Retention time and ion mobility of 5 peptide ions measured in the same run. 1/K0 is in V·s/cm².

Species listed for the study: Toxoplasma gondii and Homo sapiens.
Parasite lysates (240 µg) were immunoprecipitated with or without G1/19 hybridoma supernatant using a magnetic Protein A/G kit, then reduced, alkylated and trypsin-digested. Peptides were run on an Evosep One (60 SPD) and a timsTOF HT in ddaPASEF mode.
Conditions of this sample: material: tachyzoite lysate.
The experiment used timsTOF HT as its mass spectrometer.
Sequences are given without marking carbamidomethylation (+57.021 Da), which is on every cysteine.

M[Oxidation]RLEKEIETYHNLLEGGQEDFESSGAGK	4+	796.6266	11.6	0.940
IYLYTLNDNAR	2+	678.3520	10.6	0.994
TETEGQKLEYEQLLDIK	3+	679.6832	12.4	0.899
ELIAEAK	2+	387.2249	3.8	0.770
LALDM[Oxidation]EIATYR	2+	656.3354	10.8	0.975